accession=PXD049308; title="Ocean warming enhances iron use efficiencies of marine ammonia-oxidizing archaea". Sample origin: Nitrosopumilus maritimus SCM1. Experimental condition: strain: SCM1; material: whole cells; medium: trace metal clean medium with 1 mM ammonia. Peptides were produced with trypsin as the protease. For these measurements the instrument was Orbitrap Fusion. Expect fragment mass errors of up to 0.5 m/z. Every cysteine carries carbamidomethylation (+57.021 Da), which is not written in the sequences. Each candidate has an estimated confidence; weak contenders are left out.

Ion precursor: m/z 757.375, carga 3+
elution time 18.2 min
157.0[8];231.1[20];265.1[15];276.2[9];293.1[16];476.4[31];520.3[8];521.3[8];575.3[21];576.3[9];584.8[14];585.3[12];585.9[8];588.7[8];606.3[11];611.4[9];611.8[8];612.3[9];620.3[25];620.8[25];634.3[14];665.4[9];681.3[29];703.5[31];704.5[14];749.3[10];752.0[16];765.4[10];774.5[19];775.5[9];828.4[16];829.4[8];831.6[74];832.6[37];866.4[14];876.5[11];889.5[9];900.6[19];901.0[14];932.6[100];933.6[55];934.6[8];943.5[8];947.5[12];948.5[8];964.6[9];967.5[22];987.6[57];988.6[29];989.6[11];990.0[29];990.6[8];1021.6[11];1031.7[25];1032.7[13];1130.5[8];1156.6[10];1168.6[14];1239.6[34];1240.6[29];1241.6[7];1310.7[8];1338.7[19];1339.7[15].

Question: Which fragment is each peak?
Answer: {"157.0": "y1-H2O", "265.1": "a2", "276.2": "y2", "293.1": "b2", "476.4": "y4", "520.3": "b8 2+", "575.3": "y5", "576.3": "y5 isotope", "584.8": "b9 2+", "611.4": "b10-H2O 2+", "620.3": "b10 2+", "665.4": "b5", "703.5": "y6", "704.5": "y6 isotope", "749.3": "b13 2+", "774.5": "y7", "775.5": "y7 isotope", "828.4": "b6", "829.4": "b6 isotope", "831.6": "y8", "832.6": "y8 isotope", "932.6": "y9", "933.6": "y9 isotope", "1021.6": "b8-H2O", "1031.7": "y10", "1032.7": "y10 isotope", "1168.6": "b9", "1239.6": "b10", "1240.6": "b10 isotope", "1310.7": "a11", "1338.7": "b11", "1339.7": "b11 isotope"}

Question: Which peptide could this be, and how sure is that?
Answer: {"YETDRYPNEAVTGAQVTVTR": "99%"}